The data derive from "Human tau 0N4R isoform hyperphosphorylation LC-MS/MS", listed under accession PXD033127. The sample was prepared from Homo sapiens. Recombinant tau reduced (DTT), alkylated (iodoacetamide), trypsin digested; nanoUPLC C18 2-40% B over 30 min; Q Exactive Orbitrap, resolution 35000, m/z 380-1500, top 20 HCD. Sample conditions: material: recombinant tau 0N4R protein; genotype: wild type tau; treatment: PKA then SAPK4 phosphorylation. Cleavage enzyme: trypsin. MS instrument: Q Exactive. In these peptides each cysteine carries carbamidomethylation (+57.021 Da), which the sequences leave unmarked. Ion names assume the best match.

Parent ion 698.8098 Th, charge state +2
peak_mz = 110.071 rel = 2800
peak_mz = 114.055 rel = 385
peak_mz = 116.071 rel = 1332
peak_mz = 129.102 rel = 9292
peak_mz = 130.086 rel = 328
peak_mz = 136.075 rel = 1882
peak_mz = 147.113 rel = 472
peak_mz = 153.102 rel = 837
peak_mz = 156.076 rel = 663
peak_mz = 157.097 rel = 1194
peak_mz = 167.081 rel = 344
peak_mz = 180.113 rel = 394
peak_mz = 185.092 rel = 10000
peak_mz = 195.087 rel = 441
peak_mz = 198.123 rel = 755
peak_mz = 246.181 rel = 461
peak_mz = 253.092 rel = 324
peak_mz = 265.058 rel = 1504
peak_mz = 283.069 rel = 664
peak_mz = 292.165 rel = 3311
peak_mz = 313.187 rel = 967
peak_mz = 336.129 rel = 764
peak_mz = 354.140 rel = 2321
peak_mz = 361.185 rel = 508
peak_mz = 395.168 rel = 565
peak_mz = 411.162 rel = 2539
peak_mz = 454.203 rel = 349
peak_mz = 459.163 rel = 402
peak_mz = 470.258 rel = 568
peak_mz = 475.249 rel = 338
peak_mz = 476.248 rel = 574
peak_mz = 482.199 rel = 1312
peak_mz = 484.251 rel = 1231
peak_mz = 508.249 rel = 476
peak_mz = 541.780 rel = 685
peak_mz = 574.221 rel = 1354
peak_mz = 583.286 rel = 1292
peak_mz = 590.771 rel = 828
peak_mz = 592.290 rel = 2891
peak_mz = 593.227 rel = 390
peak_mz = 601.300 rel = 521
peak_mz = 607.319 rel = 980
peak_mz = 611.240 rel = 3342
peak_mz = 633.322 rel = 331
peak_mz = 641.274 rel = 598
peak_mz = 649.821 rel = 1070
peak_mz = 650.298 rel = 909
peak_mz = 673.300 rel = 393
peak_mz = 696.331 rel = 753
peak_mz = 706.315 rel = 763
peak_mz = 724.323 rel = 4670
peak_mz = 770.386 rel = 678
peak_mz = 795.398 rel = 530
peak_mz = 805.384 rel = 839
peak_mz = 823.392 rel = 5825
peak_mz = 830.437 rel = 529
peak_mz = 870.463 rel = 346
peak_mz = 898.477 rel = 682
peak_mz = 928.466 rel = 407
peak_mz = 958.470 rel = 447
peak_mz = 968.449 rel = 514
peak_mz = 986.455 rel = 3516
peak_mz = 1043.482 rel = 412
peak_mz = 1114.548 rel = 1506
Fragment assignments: 110.071 immonium H, 116.071 y1, 136.075 immonium Y, 185.092 y2-98, 195.087 internal-HG, 253.092 internal-DH, 265.058 y2-18, 283.069 y2, 292.165 internal-YK, 313.187 y3-98, 336.129 b3-18, 354.140 b3, 395.168 internal-HGAE, 411.162 b4, 454.203 a5, 459.163 internal-YKS[Phospho], 476.248 y4-98, 482.199 b5, 541.780 y10-98(2+), 574.221 y4, 590.771 y10(2+), 592.290 b11-98(2+), 593.227 b6-18, 611.240 b6, 641.274 b11(2+), 649.821 p-98(2+), 673.300 y5, 696.331 a7, 706.315 b7-18, 724.323 b7, 795.398 a8, 805.384 b8-18, 823.392 b8, 968.449 b9-18, 986.455 b9, 1043.482 y9, 1114.548 b10
Peptide: TDHGAEIVYKS[Phospho]P
ID confidence: confident
Modifications: phosphorylation on S11 | Elemental formula: C58H90N15O23P | Calculated monoisotopic mass: 1395.6072 Da | Precursor error: -1.5 ppm | Bonds covered: 10 of 11 | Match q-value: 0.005 | Source protein: Microtubule-associated protein tau (MAPT, P10636) | Position in protein: 703-714 | Organism: Homo sapiens | Order not fixed by the main ion series: T1-D2